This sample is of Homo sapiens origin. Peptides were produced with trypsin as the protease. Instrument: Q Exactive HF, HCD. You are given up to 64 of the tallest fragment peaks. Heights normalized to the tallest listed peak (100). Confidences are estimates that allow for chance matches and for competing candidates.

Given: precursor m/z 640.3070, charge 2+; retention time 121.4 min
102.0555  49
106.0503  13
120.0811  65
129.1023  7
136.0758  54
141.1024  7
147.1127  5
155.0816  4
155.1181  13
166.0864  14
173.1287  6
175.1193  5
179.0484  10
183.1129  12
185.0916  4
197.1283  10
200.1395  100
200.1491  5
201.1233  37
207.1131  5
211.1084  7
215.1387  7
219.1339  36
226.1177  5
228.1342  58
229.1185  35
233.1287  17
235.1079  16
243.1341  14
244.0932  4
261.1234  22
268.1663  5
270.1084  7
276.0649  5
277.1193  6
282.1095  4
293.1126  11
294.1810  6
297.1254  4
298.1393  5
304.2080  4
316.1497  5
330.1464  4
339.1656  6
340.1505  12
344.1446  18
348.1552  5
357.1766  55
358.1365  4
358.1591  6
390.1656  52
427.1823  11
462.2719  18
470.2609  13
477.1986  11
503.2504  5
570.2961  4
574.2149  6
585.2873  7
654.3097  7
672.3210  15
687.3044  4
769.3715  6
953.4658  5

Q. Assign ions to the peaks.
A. 106.0503 is y1 +S | 219.1339 is y2 +I | 228.1342 is b2 +NI | 357.1766 is b3 +E | 470.2609 is b4 +I | 585.2873 is b5 +D | 672.3210 is b6 +S | 769.3715 is b7 +P | 201.1233 is y2-H2O | 211.1084 is b2-NH3 | 339.1656 is b3-H2O | 340.1505 is b3-NH3 | 654.3097 is b6-H2O | 200.1395 is a2 | 185.0916 is internal-SP | 215.1387 is internal-IE-CO | 229.1185 is internal-ID | 233.1287 is internal-PY-CO | 243.1341 is internal-IE | 261.1234 is internal-PY | 293.1126 is internal-YE | 298.1393 is internal-IDS-H2O | 316.1497 is internal-IDS | 330.1464 is internal-SPY-H2O | 348.1552 is internal-SPY | 358.1591 is internal-EID | 390.1656 is internal-PYE | 477.1986 is internal-SPYE | 503.2504 is internal-PYEI | 102.0555 is immonium E | 136.0758 is immonium Y

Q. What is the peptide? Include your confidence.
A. NIEIDSPYEIS - 99%

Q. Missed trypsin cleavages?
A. None present.